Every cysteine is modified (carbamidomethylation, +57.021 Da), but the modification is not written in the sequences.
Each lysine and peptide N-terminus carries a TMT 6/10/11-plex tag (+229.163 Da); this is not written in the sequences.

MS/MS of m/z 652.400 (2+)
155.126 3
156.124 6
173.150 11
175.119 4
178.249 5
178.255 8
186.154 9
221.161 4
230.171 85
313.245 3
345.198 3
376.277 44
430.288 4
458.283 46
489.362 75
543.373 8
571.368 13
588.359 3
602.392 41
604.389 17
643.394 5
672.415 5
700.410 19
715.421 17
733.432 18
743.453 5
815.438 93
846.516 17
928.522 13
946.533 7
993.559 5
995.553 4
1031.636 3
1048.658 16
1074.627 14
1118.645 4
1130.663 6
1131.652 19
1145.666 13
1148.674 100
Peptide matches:
1. DLELDLK | 65%
2. DLEDLLK | 10%
Neutral mass: 1302.785 Da
Explained peaks, assuming the first: 815.438 = b5, 230.171 = intact tag, 489.362 = y2, 458.283 = b2, 376.277 = y1, 700.410 = b4, 846.516 = y5, 604.389 = y3, 928.522 = b6, 643.394 = parent-H2O^2, 672.415 = a4, 430.288 = a2, 345.198 = b1

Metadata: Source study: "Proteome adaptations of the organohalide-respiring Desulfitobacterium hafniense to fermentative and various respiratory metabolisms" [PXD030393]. Source organism: Desulfitobacterium hafniense DCB-2. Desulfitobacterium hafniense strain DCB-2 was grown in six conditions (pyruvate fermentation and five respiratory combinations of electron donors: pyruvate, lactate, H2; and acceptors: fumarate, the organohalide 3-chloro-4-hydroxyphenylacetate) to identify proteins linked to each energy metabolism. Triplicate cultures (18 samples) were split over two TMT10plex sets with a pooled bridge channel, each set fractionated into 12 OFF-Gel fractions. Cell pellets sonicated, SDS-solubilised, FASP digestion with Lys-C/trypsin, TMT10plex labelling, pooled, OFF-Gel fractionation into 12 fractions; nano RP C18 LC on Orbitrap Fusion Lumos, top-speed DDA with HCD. Sample conditions: strain: DCB-2; material: cells; extract: OFF-Gel peptide fraction; fraction: 01. Proteolysis: trypsin. Recorded with HCD fragmentation (instrument: Orbitrap Fusion Lumos).